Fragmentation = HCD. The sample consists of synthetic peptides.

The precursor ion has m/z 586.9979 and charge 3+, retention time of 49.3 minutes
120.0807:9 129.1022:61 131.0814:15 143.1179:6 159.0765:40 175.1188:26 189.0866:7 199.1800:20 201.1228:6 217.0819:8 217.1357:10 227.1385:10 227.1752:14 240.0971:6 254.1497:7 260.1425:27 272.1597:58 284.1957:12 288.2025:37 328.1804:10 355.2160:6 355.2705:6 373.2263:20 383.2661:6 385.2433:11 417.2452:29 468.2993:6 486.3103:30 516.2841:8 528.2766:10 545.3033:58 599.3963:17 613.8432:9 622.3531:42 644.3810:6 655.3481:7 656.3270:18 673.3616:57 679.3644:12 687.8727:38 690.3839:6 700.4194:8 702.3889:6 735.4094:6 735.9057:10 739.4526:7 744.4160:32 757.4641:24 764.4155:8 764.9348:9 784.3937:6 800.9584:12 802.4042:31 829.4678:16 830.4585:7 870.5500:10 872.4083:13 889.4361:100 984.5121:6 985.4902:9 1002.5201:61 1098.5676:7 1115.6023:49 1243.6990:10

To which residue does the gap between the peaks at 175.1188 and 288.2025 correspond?
Observed 113.0837, residue mass 113.0841, matched to leucine or isoleucine (L/I).

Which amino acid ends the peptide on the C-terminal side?
Residue: arginine (R).

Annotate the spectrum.
y7 = 889.4361 | y8 = 1002.5201 | b3 = 272.1597 | y4 = 545.3033 | y5 = 673.3616 | y9 = 1115.6023 | y10++ = 622.3531 | b2 = 159.0765 | y11++ = 687.8727 | y2 = 288.2025 | y12++ = 744.4160 | y6 = 802.4042 | int. LLMK = 486.3103 | y3 = 417.2452 | int. MK = 260.1425 | y1 = 175.1188 | b7 = 757.4641 | int. LL-CO = 199.1800 | int. LMK = 373.2263 | y14++ = 829.4678 | a2 = 131.0814 | int. LL = 227.1752 | y7-NH3 = 872.4083 | int. GLL = 284.1957 | y13++ = 800.9584 | y11-NH3++ = 679.3644 | b4 = 385.2433 | y12-NH3++ = 735.9057 | b8 = 870.5500 | y10 = 1243.6990 | y5-H2O++ = 328.1804 | y4-NH3 = 528.2766 | y8-NH3 = 985.4902 | y10-NH3++ = 613.8432 | int. SE = 217.0819 | b5 = 516.2841 | b7-H2O = 739.4526 | y5-H2O = 655.3481 | y9-NH3 = 1098.5676 | b3-H2O = 254.1497 | int. SE-CO = 189.0866 | y8-H2O = 984.5121 | int. LS = 201.1228 | b6 = 644.3810 | int. KLL = 355.2705 | y12-H2O++ = 735.4094 | y6-H2O = 784.3937

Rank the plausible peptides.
{"TGLLMKLLSEQQELR": 0.99}

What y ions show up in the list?
y1, y2, y3, y4, y5, y6, y7, y8, y9, y10, y11, y12, y13 and y14.

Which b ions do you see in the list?
b2, b3, b4, b5, b6, b7 and b8.

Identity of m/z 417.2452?
m/z 417.2452, ion y3, the last 3 residues (ELR), charge 1+.

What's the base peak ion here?
The annotation at m/z 889.4361 is y7, which stands for the last 7 residues (SEQQELR), charge 1+.